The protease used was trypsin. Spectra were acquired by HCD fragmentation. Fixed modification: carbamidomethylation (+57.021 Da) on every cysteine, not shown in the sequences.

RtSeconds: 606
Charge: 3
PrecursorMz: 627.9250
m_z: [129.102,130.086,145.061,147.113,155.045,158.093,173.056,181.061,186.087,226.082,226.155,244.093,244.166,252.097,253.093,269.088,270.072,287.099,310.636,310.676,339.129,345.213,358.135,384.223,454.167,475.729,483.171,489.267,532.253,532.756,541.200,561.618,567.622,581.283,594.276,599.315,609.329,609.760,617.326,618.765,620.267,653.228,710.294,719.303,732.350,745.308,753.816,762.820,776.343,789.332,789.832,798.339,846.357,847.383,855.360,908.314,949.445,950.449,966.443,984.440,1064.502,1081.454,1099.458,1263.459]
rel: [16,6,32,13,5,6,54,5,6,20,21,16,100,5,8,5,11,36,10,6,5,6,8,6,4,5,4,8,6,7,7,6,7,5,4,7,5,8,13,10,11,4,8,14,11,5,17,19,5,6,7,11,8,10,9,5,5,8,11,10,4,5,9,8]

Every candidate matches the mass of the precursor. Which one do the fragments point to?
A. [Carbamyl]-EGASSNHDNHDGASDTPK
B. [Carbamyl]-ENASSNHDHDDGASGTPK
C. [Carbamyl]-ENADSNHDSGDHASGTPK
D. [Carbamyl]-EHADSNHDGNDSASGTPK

B
Count of matched b and y ions: 5 for A, 17 for B, 10 for C and 6 for D.

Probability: 0.99
Marked peaks:
y1	147.11
y2	244.17
y3	345.21
y5	489.27
y7	617.33
y8	732.35
y9	847.38
y10	984.44
y11	1099.46
y12²⁺	618.77
y14²⁺	719.30
y15²⁺	762.82
y16²⁺	798.34
y17²⁺	855.36
b1	173.06
b2	287.10
b3	358.14
y1-H2O	129.10
y1-NH3	130.09
y2-H2O	226.16
y4-H2O	384.22
y7-H2O	599.32
y11-H2O	1081.45
y12-H2O²⁺	609.76
y14-H2O²⁺	710.29
y15-H2O²⁺	753.82
y16-H2O²⁺	789.33
y16-NH3²⁺	789.83
y17-H2O²⁺	846.36
b2-H2O	269.09
b2-NH3	270.07
b12-NH3²⁺	653.23
a1	145.06
NA-CO internal	158.09
NA internal	186.09
DGA internal	244.09
HD internal	253.09
SNHD internal	454.17